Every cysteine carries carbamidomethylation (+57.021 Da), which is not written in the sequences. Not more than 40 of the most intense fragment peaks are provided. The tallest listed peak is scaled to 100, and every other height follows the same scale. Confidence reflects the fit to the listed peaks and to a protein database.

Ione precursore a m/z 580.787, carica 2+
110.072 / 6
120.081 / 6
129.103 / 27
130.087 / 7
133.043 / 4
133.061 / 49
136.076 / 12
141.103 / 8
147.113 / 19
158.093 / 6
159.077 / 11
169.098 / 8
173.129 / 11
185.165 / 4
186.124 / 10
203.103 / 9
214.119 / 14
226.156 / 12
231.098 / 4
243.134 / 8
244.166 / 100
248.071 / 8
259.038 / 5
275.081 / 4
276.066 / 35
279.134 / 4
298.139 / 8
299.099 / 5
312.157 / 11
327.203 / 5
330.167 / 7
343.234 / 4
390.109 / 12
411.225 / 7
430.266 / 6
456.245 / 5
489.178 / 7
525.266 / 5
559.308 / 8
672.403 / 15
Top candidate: DCNVIESVPK
Chance of being right: 99%
Also possible: -
PTMs: only the fixed ones | Molecular formula: C48H81N13O18S | Calculated monoisotopic mass: 1159.5543 Da | Share of listed intensity explained: 63% | Measured neutral mass: 1159.559 Da | Order not fixed by the main ion series: D1-C2
Peaks accounted for:
y1-H2O+ 129.103
y1-NH3+ 130.087
C(cam) immonium 133.043
y1+ 147.113
internal-NV-CO 186.124
internal-NV 214.119
y2-H2O+ 226.156
internal-IE 243.134
y2+ 244.166
a2+ 248.071
internal-CN 275.081
b2+ 276.066
internal-IES-H2O 312.157
internal-NVI 327.203
internal-IES 330.167
y3+ 343.234
b3+ 390.109
y4+ 430.266
internal-NVIE 456.245
b4+ 489.178
y5+ 559.308

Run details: Conditions of this sample: material: cell pellet. The proteins underwent trypsin digestion. These spectra were measured on Q Exactive.